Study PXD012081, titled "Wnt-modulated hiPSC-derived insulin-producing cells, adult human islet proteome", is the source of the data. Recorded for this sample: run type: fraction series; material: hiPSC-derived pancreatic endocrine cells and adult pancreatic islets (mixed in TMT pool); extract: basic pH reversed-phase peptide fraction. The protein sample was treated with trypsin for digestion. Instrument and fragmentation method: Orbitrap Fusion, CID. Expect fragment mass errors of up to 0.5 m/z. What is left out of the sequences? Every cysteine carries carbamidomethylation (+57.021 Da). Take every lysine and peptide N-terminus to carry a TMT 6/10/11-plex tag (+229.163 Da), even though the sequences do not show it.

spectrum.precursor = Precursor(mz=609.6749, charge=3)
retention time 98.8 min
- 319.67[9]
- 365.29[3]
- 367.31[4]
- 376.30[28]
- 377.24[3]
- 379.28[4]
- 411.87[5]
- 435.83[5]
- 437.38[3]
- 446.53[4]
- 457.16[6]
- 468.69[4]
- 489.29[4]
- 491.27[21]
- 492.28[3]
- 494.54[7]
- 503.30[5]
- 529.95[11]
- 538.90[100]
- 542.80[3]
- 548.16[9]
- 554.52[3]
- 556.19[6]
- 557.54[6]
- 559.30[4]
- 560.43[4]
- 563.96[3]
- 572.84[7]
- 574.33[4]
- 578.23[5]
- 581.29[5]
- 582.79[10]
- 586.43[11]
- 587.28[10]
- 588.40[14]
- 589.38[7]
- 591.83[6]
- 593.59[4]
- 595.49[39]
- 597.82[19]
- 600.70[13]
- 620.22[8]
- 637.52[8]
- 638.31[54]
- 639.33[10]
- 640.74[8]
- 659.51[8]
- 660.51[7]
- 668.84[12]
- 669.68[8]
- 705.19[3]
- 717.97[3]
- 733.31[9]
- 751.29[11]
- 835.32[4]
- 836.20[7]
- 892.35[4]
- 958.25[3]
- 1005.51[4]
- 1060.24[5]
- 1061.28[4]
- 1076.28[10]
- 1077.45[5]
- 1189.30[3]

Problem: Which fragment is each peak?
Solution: y3 2+ = 319.67, y1 or y4 2+ = 376.30, y6 2+ = 468.69, y2 = 491.27, y2 M+1 = 492.28, b7 2+ = 503.30, b8-H2O 2+ = 529.95, b8 2+ = 538.90, y8 2+ = 548.16, b9-H2O 2+ = 586.43, b9 2+ = 595.49, y3 = 638.31, y3 M+1 = 639.33, b10 2+ = 668.84, b4 = 733.31, y4 = 751.29, b7 = 1005.51, b8 = 1076.28, b8 M+1 = 1077.45

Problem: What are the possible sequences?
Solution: {"YNILGTNAIM(+15.99)DK": "very high"}

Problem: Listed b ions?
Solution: b4, b7, b8, b9 and b10.